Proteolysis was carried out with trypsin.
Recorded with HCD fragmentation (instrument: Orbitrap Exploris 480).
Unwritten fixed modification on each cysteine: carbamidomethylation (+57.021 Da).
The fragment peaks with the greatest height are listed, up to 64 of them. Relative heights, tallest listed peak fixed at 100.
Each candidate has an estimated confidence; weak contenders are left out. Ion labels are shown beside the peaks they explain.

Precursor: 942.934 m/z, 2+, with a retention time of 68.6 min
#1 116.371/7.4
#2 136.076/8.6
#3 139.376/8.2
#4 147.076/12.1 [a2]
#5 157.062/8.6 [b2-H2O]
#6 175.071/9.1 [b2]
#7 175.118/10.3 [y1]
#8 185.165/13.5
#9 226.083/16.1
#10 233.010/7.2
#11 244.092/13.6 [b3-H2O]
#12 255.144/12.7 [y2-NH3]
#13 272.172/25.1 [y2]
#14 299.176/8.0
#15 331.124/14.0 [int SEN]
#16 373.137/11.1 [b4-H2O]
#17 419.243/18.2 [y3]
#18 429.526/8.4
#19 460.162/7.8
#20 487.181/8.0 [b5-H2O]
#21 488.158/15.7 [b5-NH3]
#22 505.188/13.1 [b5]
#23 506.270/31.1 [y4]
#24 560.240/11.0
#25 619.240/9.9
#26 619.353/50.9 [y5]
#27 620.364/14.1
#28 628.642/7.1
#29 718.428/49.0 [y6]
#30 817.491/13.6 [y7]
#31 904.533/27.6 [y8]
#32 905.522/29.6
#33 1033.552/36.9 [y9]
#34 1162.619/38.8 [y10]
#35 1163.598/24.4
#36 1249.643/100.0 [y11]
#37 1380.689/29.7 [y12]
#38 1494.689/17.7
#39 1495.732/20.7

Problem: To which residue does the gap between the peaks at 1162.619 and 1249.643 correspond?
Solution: Observed 87.024, residue mass 87.032, matched to serine (S).

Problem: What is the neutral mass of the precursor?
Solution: Neutral mass = 2 × (m/z − 1.00728) = 1883.853 Da.

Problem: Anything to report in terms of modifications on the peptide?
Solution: No, nothing to report.

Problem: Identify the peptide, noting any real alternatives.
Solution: SSSENMSEESVVLSFPR 99%

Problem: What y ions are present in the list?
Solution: y1, y2, y3, y4, y5, y6, y7, y8, y9, y10, y11 and y12.

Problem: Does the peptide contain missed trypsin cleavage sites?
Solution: Count: 0.